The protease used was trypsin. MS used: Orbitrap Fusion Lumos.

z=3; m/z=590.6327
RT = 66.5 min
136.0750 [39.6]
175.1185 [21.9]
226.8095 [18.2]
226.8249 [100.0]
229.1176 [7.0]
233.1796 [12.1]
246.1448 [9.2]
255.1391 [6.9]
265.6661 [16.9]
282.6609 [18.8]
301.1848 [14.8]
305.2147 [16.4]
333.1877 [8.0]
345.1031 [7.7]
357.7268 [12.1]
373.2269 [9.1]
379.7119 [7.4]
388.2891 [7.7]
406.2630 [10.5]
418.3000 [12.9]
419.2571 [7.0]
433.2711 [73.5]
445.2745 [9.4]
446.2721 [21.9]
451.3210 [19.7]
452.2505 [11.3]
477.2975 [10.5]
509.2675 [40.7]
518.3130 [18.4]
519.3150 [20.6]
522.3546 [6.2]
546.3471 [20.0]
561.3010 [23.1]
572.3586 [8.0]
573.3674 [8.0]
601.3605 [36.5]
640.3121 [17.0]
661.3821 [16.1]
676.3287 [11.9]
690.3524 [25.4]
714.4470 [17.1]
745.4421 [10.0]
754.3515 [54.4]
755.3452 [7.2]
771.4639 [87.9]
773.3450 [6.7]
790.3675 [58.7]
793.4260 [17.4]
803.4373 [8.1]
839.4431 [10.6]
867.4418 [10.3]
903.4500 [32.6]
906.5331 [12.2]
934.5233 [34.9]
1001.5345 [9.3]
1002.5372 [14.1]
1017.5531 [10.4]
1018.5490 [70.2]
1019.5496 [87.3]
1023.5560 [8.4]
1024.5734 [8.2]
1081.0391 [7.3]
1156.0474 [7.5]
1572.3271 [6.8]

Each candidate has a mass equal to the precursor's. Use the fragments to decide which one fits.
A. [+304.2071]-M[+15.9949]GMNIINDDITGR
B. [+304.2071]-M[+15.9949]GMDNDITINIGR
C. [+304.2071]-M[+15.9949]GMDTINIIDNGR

The answer is [+304.2071]-M[+15.9949]GMNIINDDITGR, option A. Matching b and y ions: 12 for A, 6 for B and 5 for C.

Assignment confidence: confident
Assignments: 175.12 [y1], 333.19 [y3], 446.27 [y4], 561.30 [y5], 676.33 [y6], 790.37 [y7], 903.45 [y8], 452.25 [b1], 509.27 [b2], 640.31 [b3], 754.35 [b4], 867.44 [b5], 773.35 [y7-NH3], 445.27 [b2-CH4SO], 690.35 [b4-CH4SO], 803.44 [b5-CH4SO], 839.44 [a5], 345.10 [int. NDD], 305.21 [cleaved tag]